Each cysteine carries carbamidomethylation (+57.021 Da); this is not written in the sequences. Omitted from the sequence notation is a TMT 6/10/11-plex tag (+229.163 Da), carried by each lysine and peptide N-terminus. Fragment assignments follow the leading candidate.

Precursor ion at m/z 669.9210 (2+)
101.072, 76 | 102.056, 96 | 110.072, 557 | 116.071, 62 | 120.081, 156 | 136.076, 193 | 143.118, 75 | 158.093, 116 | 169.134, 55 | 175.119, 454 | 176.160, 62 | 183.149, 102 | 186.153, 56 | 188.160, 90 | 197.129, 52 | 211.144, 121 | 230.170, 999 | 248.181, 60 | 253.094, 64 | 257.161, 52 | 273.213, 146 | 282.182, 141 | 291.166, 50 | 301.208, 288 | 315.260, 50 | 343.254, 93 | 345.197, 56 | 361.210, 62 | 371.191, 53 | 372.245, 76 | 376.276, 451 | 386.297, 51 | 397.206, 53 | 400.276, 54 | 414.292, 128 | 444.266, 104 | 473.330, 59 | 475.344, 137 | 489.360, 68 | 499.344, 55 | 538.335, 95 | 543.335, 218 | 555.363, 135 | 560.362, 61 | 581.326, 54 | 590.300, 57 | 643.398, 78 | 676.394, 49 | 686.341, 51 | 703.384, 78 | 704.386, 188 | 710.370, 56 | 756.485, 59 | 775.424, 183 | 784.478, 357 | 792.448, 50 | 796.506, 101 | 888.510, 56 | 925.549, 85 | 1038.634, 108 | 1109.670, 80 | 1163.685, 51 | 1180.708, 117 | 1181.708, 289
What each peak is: {"175.12": "y(1)", "555.36": "y(5)", "796.51": "y(7)", "925.55": "y(8)", "1038.63": "y(9)", "301.21": "b(1)", "414.29": "b(2)", "543.34": "b(3)", "784.48": "b(5)", "158.09": "y(1)-NH3", "257.16": "y(2)-NH3", "538.34": "y(5)-NH3", "273.21": "a(1)", "386.30": "a(2)", "756.49": "a(5)", "282.18": "int(PLA)", "371.19": "int(LEQ)", "101.07": "immonium Q", "102.06": "immonium E", "230.17": "cleaved tag"}
Assignment: ALEQLPLAVR - 99%
Mods: only the fixed ones; Elemental formula: C58[13C]4H108N15[15N]O16; Share of listed intensity explained: 45%; Species: Mus musculus; Order not shown by the fragments: Q4-L5, P6-V9

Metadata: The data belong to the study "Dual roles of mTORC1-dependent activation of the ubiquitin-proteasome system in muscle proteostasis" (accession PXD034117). Sample: Mus musculus. Recorded for this sample: material: skeletal muscle. For digestion, trypsin was used. Measurements were performed with Q Exactive HF as the instrument.